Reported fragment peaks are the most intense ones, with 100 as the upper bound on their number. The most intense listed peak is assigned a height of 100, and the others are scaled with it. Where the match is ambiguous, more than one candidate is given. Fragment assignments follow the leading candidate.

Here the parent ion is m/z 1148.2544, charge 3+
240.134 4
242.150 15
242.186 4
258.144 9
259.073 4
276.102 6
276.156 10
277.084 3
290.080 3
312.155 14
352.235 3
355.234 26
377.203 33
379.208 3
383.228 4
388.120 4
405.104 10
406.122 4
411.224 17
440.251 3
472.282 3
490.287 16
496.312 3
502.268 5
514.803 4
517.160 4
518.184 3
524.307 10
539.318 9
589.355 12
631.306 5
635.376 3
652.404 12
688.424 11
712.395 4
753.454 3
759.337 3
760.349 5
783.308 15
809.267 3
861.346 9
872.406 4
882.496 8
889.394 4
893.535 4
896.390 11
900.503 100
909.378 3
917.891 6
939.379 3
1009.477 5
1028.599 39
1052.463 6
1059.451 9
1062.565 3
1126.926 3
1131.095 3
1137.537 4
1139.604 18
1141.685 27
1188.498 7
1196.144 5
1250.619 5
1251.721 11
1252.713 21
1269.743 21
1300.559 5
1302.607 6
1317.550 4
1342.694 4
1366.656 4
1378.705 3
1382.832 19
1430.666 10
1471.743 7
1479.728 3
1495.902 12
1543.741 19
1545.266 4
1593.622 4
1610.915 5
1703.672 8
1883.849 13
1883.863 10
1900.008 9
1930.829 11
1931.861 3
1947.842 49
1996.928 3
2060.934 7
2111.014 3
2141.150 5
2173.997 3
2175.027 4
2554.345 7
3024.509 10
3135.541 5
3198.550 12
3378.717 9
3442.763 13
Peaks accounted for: [(242.15, "int LQ"), (242.19, "int LK"), (258.14, "y2-H2O"), (259.07, "int M[Oxidation]E-H2O"), (276.10, "int QM[Oxidation]"), (276.16, "y2"), (277.08, "int M[Oxidation]E"), (290.08, "int C[Carbamidomethyl]E"), (312.16, "int PDV"), (355.23, "b3"), (377.20, "y3"), (379.21, "int IHQ"), (405.10, "int C[Carbamidomethyl]ED"), (411.22, "int PDVV"), (440.25, "int KPDV"), (472.28, "y4-H2O"), (490.29, "y4"), (502.27, "b4"), (514.80, "y9^2"), (524.31, "int PDVVI"), (589.36, "y5"), (631.31, "b5"), (635.38, "y11^2"), (688.42, "y6"), (760.35, "b6"), (882.50, "y8-H2O"), (889.39, "b7"), (900.50, "y8"), (1028.60, "y9"), (1052.46, "b8"), (1062.57, "y18-NH3^2"), (1126.93, "precursor-CH4SO^3"), (1131.10, "y19-NH3^2"), (1139.60, "y19^2"), (1141.69, "y10"), (1196.14, "y20^2"), (1251.72, "y11-H2O"), (1252.71, "y11-NH3"), (1269.74, "y11"), (1302.61, "b10"), (1366.66, "b11-CH4SO"), (1382.83, "y12"), (1430.67, "b11"), (1495.90, "y13"), (1543.74, "b12"), (1610.92, "y14"), (1883.85, "b15-CH4SO"), (1900.01, "y16"), (1930.83, "b15-NH3"), (1947.84, "b15"), (1996.93, "b16-CH4SO"), (2060.93, "b16"), (2141.15, "y18"), (2174.00, "b17"), (2554.35, "y21"), (3024.51, "y25-CH4SO"), (3198.55, "y26-H2O"), (3442.76, "precursor")]
Putative IDs:
1) ILQM[Oxidation]EEEYIHQLC[Carbamidomethyl]EDIIQLKPDVVITEK 98%
Precursor mass error: +0.1 ppm | Bond coverage: 22 of 27 | Protein: T-complex protein 1 subunit gamma (Cct3, P80318) | Residues: 267-294 | Organism: Mus musculus | Neutral mass: 3441.741 Da | Residues whose order the peaks leave open: I1-Q3, C13-E14, P21-D22, E27-K28

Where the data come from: Sampled organism(s): Mus musculus. Experimental condition: material: testis; genotype: wild type; extract: PDCD5 immunoprecipitate. Digest: trypsin. These spectra were measured on Q Exactive Plus. Note that fragments of known charge are reported as if singly charged.